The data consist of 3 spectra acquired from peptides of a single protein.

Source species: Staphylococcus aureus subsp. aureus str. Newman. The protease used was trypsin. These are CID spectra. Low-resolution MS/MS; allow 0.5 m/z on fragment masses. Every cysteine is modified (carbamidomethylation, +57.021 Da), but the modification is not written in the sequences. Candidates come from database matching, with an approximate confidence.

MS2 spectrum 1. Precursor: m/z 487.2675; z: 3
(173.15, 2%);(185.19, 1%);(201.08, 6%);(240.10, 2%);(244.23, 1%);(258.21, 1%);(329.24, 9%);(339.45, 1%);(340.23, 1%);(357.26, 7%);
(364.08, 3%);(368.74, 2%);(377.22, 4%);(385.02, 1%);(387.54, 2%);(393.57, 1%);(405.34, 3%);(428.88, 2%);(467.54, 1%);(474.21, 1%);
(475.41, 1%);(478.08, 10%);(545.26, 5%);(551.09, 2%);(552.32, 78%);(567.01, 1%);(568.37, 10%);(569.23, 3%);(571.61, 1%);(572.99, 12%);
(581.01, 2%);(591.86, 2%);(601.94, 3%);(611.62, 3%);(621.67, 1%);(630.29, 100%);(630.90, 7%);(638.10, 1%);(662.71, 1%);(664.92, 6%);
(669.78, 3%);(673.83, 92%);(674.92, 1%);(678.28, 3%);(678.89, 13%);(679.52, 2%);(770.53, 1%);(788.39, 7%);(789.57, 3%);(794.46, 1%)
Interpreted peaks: 173.15 = a2, 201.08 = b2, 329.24 = a4, 357.26 = b4, 552.32 = y9 2+, 581.01 = b11 2+, 601.94 = y10 2+, 630.29 = y11 2+, 664.92 = y12-H2O 2+, 673.83 = y12 2+
Proposed peptide: ISGVPIVDNK(+8)EDR(+10)
P(correct): 99%

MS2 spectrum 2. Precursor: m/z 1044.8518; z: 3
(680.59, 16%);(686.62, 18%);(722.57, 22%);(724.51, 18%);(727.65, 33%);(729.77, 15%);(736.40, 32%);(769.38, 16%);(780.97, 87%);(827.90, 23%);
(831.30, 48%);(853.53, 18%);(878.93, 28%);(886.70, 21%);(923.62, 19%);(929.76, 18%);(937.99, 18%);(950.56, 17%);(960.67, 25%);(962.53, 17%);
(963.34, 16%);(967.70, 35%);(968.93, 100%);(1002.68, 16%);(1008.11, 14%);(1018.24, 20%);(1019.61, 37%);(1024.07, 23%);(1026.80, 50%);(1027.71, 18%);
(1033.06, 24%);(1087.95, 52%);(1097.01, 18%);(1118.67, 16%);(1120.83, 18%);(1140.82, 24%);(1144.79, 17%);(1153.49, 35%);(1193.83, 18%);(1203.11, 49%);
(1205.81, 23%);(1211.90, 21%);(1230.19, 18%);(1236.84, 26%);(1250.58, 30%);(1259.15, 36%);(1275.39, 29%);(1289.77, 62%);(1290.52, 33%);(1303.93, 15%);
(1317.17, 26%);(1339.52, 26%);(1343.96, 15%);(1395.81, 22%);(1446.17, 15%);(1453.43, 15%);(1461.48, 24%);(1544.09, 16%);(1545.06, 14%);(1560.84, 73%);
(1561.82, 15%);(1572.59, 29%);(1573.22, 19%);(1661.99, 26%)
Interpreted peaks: 727.65 = y7, 736.40 = b13 2+, 780.97 = y14 2+, 831.30 = y15 2+, 853.53 = b8, 950.56 = b9-NH3, 967.70 = b9, 1002.68 = y9-NH3, 1008.11 = b18 2+, 1019.61 = y9, 1118.67 = y10, 1140.82 = y20 2+, 1205.81 = y11, 1211.90 = b11, 1303.93 = b23 2+, 1339.52 = b24 2+, 1395.81 = b25 2+, 1461.48 = b26 2+, 1560.84 = y14, 1561.82 = y14 isotope, 1661.99 = y15
Proposed peptide: R(+10)SENGVISNPFFLTPEESVYEAEALMGK(+8)
P(correct): 99%

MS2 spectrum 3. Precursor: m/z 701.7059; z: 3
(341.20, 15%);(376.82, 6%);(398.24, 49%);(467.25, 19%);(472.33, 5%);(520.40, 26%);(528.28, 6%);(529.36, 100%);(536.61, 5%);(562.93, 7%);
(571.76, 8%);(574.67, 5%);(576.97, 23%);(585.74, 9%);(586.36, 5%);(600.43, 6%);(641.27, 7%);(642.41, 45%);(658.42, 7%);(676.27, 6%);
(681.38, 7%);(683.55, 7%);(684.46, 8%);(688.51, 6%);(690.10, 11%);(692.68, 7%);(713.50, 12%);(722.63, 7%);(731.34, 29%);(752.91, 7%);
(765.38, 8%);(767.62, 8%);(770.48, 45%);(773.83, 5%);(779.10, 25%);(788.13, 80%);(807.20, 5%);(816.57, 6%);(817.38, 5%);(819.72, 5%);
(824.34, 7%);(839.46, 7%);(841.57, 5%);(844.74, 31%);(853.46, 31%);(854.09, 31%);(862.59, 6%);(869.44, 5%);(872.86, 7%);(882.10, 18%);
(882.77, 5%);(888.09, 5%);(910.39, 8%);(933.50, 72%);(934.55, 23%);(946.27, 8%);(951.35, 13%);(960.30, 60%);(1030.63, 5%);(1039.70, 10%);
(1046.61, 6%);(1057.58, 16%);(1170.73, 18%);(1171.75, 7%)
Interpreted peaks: 341.20 = y3, 398.24 = y4, 467.25 = y8 2+, 472.33 = b4, 520.40 = b10-H2O 2+, 529.36 = y5 or b5, 576.97 = b11-H2O 2+, 585.74 = b11 2+, 600.43 = b6, 642.41 = y6, 713.50 = b7, 731.34 = b13 2+, 770.48 = y7, 779.10 = b14-H2O 2+ or y14-H2O 2+, 788.13 = y14 2+ or b14 2+, 816.57 = y15 2+, 841.57 = b8, 844.74 = b15-H2O 2+, 853.46 = b15 2+, 882.10 = b16 2+, 933.50 = y8, 934.55 = y8 isotope, 960.30 = b18 2+, 1046.61 = y9, 1057.58 = b10, 1170.73 = b11, 1171.75 = b11 isotope
Proposed peptide: TAYK(+8)GALQDTIYQLMGGVR(+10)
P(correct): 99%

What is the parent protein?
Inosine-5'-monophosphate dehydrogenase (guaB, P65169).

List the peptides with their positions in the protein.
RSENGVISNPFFLTPEESVYEAEALMGK (90-117), ISGVPIVDNKEDR (120-132), TAYKGALQDTIYQLMGGVR (423-441).

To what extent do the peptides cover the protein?
12% of the sequence (60 out of 488 residues).